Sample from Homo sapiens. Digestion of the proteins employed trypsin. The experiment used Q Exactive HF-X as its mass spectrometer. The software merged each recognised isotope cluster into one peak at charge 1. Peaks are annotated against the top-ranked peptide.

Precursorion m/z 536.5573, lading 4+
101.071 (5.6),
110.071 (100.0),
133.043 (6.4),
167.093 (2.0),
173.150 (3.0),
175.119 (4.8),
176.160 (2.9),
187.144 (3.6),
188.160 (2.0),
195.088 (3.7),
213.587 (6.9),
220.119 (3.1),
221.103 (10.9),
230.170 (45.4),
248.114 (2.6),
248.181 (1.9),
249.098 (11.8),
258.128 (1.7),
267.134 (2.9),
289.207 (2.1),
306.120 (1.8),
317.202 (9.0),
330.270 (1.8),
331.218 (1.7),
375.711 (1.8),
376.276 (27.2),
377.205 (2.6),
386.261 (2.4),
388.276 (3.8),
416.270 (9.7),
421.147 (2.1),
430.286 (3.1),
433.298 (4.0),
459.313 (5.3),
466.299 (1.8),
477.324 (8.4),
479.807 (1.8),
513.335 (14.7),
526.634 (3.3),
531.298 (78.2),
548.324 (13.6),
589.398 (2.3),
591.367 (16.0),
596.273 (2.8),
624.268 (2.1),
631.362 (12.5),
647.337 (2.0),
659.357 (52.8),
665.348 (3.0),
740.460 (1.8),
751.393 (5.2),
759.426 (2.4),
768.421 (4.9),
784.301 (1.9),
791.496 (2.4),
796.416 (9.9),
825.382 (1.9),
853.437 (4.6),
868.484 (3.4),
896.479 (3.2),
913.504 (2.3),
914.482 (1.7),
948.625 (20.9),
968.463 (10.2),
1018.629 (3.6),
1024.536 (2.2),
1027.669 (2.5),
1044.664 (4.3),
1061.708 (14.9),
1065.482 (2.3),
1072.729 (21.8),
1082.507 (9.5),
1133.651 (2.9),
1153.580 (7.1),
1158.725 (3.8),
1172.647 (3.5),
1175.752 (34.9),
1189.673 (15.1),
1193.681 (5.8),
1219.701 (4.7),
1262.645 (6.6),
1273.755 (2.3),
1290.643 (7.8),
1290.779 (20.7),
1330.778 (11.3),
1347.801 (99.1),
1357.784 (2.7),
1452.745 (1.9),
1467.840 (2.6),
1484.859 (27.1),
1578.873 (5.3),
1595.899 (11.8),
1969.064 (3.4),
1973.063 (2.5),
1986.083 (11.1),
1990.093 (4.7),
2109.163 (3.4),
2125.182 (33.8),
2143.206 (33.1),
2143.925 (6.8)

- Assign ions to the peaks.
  [(376.276, "y1"), (477.324, "y2"), (591.367, "y3"), (948.625, "y4"), (1061.708, "y5"), (1175.752, "y6"), (1290.779, "y7"), (1347.801, "y8"), (1484.859, "y9"), (317.202, "b1"), (416.270, "b2"), (531.298, "b3"), (659.357, "b4"), (796.416, "b5"), (853.437, "b6"), (968.463, "b7"), (1082.507, "b8"), (459.313, "y2-H2O"), (466.299, "y4-NH3(2+)"), (1158.725, "y6-NH3"), (1273.755, "y7-NH3"), (1330.778, "y8-NH3"), (1467.840, "y9-NH3"), (1595.899, "y10-NH3"), (1065.482, "b8-NH3"), (768.421, "b10-NH3(2+)"), (289.207, "a1"), (388.276, "a2"), (631.362, "a4"), (2143.206, "prec"), (167.093, "internal-HG-CO"), (195.088, "internal-HG"), (101.071, "immonium Q"), (110.071, "immonium H"), (230.170, "cleaved tag")]

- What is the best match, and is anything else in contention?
  [TMT6plex]-SVDQHGDNLK[TMT6plex]NTK[TMT6plex] (near certain, 99%)

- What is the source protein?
  Keratin, type II cytoskeletal 4 (KRT4, P19013), residues 340 to 352.

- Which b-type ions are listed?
  b1, b2, b3, b4, b5, b6, b7 and b8.